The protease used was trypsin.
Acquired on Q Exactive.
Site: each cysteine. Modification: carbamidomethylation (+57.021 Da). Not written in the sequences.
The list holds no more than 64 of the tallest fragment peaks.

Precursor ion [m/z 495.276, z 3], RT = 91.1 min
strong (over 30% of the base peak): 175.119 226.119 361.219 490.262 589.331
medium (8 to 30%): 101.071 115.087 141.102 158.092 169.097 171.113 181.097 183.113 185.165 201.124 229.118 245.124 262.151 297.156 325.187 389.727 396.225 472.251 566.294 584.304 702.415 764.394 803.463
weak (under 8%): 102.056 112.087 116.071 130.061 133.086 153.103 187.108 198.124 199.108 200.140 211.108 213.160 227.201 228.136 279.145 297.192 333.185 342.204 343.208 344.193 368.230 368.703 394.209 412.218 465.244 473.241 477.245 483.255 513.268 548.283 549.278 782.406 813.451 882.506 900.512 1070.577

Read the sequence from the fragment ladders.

With m/z 495.276 and charge 3+, the precursor has a neutral mass of 1482.806 Da.

Start at 19.018 (water plus a proton) and follow the y series from the C-terminus:
y1 175.119: +156.101 = R
y2 262.151: +87.032 = S
y3 361.219: +99.068 = V
y4 490.262: +129.043 = E
y5 589.331: +99.069 = V
y6 702.415: +113.084 = L/I
y7 803.463: +101.048 = T
y8 900.512: +97.049 = P
Last y -> MH+ (whole peptide): 583.30 = a gap of unknown composition

b-ion ladder, read starting at the N-terminus, from a single proton (1.007):
b2 169.097: +168.090 = a gap that may be A + P (this step gives no order)
b3 297.156: +128.059 = Q
b4 396.225: +99.069 = V
b5 483.255: +87.030 = S
b6 584.304: +101.049 = T
b8 782.406: +198.102 = a gap that may be P + T (this step gives no order)

Reading, N- to C-terminus: (168.090 Da)QVSTPTLVEVSR (unresolved stretches are given as masses). Each L may be isoleucine.

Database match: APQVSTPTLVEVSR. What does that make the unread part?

AP weighs 168.090, for the gap of 168.090.
Calculated mass 1482.804 Da; observed 1482.806 Da.

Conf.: 99%
Fragment ions: 101.07 [Q immonium], 102.06 [E immonium], 112.09 [R-17 immonium], 141.10 [a(2)], 158.09 [y(1)-17], 169.10 [b(2)], 171.11 [internal-TP-28], 175.12 [y(1)], 181.10 [internal-TP-18], 185.17 [internal-LV-28], 187.11 [internal-VS], 198.12 [internal-PQ-28], 199.11 [internal-TP], 200.14 [internal-QV-28], 201.12 [internal-VE-28], 211.11 [internal-VE-18], 213.16 [internal-LV], 226.12 [internal-PQ], 228.14 [internal-QV], 229.12 [internal-VE], 245.12 [y(2)-17], 262.15 [y(2)], 279.15 [b(3)-18], 297.16 [b(3)], 325.19 [internal-PQV], 342.20 [internal-LVE], 343.21 [y(3)-18], 344.19 [y(3)-17], 361.22 [y(3)], 368.23 [a(4)], 396.23 [b(4)], 412.22 [internal-PQVS], 465.24 [b(5)-18], 472.25 [y(4)-18], 473.24 [y(4)-17], 483.26 [b(5)], 490.26 [y(4)], 513.27 [internal-PQVST], 566.29 [b(6)-18], 584.30 [b(6)], 589.33 [y(5)], 702.42 [y(6)], 764.39 [b(8)-18], 782.41 [b(8)], 803.46 [y(7)], 882.51 [y(8)-18], 900.51 [y(8)], 1070.58 [y(10)-18]